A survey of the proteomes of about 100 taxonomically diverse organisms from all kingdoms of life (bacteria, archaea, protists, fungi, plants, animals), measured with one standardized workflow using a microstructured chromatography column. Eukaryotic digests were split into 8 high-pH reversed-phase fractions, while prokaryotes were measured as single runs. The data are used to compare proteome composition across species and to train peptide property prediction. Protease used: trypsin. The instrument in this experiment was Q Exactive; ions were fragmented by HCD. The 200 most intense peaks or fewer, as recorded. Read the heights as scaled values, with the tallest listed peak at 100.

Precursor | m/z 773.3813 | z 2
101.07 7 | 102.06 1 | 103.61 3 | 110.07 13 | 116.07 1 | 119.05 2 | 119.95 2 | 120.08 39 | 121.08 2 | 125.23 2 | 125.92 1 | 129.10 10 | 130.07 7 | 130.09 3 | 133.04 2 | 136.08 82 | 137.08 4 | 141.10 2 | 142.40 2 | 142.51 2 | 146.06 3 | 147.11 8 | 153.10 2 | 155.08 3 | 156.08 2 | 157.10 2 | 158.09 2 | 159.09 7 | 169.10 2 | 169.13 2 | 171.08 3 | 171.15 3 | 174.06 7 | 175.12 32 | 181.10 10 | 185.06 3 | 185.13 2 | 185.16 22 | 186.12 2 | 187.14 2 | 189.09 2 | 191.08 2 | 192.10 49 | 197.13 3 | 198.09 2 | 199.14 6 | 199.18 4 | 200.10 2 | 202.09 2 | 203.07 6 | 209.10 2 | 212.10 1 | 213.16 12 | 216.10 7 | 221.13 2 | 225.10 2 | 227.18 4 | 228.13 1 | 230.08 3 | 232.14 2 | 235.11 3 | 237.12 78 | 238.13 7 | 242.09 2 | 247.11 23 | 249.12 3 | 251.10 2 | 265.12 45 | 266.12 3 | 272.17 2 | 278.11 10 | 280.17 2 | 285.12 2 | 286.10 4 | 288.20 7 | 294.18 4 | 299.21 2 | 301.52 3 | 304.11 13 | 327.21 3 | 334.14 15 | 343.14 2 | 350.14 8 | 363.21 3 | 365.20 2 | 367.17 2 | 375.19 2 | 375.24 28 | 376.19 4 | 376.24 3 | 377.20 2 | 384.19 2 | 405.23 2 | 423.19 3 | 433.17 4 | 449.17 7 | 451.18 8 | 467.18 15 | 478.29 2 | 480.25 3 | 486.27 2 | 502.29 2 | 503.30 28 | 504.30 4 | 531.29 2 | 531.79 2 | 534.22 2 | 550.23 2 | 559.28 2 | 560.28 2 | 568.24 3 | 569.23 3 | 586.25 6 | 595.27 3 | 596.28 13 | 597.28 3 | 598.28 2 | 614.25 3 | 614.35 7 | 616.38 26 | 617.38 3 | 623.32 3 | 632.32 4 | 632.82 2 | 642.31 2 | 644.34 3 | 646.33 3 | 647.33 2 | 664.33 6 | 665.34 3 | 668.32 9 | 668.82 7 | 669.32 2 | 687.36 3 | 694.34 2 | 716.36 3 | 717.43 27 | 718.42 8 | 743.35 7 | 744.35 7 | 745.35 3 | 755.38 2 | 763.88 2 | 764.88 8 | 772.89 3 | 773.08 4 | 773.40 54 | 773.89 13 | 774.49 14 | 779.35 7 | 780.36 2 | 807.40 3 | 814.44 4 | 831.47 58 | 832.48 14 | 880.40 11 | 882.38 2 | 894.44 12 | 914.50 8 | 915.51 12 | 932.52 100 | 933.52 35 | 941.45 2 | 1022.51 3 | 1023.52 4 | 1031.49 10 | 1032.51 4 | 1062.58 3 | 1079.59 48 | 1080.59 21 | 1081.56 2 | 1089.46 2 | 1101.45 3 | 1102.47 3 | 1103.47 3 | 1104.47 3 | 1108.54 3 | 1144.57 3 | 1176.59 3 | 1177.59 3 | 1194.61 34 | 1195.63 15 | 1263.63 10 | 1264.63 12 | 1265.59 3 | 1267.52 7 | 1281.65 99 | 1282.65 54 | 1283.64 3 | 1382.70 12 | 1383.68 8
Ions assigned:
101.07 immonium Q
120.08 immonium F
121.08 immonium F iso1
136.08 immonium Y
137.08 immonium Y iso1
158.09 y1-NH3
171.08 internal-TS-H2O
175.12 y1
185.06 internal-SD-H2O
189.09 internal-TS
198.09 internal-TN-H2O
203.07 internal-SD
216.10 internal-TN
221.13 internal-FT-CO
237.12 a2
238.13 a2 iso1
247.11 b2-H2O
249.12 internal-FT
265.12 b2
266.12 b2 iso1
286.10 internal-TSD-H2O
288.20 y2
304.11 internal-TSD
334.14 b3-H2O
350.14 internal-SDF
375.24 y3
376.24 y3 iso1
449.17 b4-H2O
451.18 internal-TSDF
467.18 b4
486.27 y4-NH3
503.30 y4
504.30 y4 iso1
531.29 y9-H2O^2
531.79 y9-NH3^2
586.25 a5
614.25 b5
616.38 y5
617.38 y5 iso1
632.32 y11-H2O^2
632.82 y11-H2O^2 iso1
717.43 y6
814.44 y7-NH3
831.47 y7
914.50 y8-H2O
932.52 y8
933.52 y8 iso1
1079.59 y9
1080.59 y9 iso1
1177.59 y10-NH3
1194.61 y10
1195.63 y10 iso1
1263.63 y11-H2O
1264.63 y11-NH3
1281.65 y11
1282.65 y11 iso1
1283.64 y11 iso2
1382.70 y12
ID: YTSDFTNTLQSIR
Match confidence: 99%
Modified residues: none; Molecular formula: C67H104N18O24; Calculated monoisotopic mass: 1544.7471 Da; Mass error: +0.6 ppm; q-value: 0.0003; Protein: Conserved oligomeric Golgi complex subunit 7 (COG7, E1BZM5); Location: 431-443; Residues whose order the peaks leave open: none